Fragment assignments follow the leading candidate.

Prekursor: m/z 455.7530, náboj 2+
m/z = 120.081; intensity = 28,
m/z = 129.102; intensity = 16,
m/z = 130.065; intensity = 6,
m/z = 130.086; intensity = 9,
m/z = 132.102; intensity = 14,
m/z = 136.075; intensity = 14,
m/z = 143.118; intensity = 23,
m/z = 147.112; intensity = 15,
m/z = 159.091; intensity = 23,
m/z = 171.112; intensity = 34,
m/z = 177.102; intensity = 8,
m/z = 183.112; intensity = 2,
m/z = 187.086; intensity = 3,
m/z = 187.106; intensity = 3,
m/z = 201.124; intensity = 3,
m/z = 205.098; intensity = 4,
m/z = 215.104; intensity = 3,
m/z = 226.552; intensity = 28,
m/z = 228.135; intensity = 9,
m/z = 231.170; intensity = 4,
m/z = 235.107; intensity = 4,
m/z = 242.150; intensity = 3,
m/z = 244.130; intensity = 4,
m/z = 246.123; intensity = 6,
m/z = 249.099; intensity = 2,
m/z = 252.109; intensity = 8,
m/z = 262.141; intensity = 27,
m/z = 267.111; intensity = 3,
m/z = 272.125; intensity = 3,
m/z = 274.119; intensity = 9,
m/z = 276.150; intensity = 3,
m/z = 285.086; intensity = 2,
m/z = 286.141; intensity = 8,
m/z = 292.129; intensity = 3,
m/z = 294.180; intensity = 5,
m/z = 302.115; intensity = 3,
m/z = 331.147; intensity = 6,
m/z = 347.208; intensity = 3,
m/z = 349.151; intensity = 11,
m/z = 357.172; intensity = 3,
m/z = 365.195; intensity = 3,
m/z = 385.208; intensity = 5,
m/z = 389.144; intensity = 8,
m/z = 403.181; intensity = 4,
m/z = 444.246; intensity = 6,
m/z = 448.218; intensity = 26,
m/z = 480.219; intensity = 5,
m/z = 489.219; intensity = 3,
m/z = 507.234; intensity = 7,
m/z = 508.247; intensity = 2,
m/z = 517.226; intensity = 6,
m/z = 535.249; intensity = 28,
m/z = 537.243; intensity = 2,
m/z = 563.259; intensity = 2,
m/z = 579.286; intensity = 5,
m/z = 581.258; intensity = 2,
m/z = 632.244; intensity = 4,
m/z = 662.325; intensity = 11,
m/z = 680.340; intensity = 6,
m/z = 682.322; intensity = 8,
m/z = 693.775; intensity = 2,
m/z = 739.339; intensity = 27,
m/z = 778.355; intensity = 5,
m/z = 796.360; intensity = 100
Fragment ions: 132.102 y1 | 231.170 y2 | 252.109 b3 | 365.195 b4 | 480.219 b5 | 579.286 b6 | 680.340 b7 | 662.325 b7-H2O
Proposed sequence: GGHLDVTVL
P(correct): 90%
Theoretical neutral mass: 909.4920 Da | Precursor error: -0.6 ppm | Explained intensity: 9% | Backbone bonds with an ion: 6 of 8 | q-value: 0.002 | Source protein: 3-oxoacid CoA-transferase, B subunit (Ferpe_0537, H9UAY2) | Residues: 95-103 | Taxon: Fervidobacterium pennivorans | Cleavage: one end was not made by the enzyme | Order not fixed by the main ion series: G1-H3

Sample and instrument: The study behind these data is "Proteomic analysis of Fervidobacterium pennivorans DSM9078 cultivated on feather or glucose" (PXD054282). This one is from Fervidobacterium pennivorans DSM 9078. Conditions of this sample: strain: DSM 9078; genome: CP003260. The peptides come from proteins digested with trypsin. Instrument = Orbitrap Exploris 480.